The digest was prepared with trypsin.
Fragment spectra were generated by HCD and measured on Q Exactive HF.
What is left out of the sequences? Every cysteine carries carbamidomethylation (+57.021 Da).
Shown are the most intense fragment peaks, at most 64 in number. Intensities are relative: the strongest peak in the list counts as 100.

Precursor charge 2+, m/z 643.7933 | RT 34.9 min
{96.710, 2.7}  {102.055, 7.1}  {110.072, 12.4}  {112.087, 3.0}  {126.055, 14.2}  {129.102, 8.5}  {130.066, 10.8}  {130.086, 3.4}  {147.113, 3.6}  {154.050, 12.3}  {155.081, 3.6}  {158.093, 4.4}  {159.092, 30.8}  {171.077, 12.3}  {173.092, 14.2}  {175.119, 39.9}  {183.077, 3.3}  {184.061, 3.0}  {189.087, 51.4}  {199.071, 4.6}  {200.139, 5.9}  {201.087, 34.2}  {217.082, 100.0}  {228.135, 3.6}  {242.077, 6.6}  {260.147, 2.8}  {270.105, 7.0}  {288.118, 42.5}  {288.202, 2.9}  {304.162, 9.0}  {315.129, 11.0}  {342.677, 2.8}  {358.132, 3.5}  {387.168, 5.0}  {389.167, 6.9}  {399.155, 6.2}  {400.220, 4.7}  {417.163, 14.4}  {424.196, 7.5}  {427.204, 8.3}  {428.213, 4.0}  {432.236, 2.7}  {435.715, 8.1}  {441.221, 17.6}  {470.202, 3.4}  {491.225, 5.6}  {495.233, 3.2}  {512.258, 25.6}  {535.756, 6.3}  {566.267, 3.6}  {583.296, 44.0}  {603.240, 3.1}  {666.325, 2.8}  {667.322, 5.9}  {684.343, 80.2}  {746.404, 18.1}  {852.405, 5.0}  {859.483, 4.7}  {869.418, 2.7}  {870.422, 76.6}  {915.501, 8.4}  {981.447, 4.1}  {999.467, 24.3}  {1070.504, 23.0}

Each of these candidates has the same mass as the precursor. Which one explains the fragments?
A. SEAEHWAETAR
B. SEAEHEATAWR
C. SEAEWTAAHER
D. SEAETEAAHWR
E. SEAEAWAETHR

SEAEWTAAHER, listed as C. Tally of matched b and y ions: 9 for A, 10 for B, 16 for C, 9 for D and 9 for E.

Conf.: 99%
Peak labels:
102.055	imm. E
110.072	imm. H
112.087	imm. R-NH3
155.081	int. TA-H2O
158.093	y1-NH3
159.092	imm. W
173.092	int. TA
175.119	y1
183.077	int. EA-H2O
189.087	a2
199.071	b2-H2O
201.087	int. EA
217.082	b2
288.118	b3
304.162	y2
342.677	y6²⁺
387.168	int. AEW
389.167	a4
399.155	b4-H2O
417.163	b4
424.196	y3-NH3
427.204	y7-NH3²⁺
435.715	y7²⁺
441.221	y3
495.233	y4-NH3
512.258	y4
535.756	y9²⁺
566.267	y5-NH3
583.296	y5
603.240	b5
667.322	y6-NH3
684.343	y6
852.405	y7-H2O
870.422	y7
981.447	y8-H2O
999.467	y8
1070.504	y9